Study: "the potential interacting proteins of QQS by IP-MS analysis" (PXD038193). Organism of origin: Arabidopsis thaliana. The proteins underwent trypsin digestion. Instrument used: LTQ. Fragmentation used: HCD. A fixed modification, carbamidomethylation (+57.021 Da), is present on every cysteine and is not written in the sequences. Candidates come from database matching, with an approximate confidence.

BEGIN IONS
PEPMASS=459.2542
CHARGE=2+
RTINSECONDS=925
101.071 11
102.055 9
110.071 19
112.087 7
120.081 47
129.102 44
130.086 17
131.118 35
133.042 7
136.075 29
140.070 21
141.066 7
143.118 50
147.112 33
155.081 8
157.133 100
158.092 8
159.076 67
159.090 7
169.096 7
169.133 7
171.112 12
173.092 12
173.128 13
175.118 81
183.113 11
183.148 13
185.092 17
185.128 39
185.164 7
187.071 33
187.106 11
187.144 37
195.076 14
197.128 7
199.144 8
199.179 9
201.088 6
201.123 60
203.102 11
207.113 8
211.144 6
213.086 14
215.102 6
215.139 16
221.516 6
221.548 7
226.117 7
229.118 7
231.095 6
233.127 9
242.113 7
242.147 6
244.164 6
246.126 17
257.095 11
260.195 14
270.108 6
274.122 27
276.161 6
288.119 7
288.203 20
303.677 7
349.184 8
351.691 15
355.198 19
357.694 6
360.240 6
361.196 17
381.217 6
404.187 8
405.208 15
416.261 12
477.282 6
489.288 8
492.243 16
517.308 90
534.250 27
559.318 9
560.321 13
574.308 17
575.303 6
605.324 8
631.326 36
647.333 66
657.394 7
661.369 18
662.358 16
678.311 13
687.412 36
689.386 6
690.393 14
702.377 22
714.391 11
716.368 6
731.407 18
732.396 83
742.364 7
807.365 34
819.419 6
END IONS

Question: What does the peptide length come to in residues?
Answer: Number of residues: 8.

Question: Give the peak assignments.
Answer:
mz,ion
175.118,y1
288.203,y2
416.261,y3
517.308,y4
687.412,y6
231.095,b2
288.119,b3
158.092,y1-NH3
213.086,b2-H2O
270.108,b3-H2O
102.055,a1
203.102,a2
101.071,immonium Q
112.087,immonium R-NH3

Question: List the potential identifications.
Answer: ETGITQLR
Confidence in the match: firm, 99%

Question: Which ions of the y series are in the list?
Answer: y1, y2, y3, y4 and y6.

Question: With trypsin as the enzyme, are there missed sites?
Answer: Missed cleavages: none.

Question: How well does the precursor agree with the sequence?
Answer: The m/z should be 459.2562 in theory, so the error is -4.3 ppm.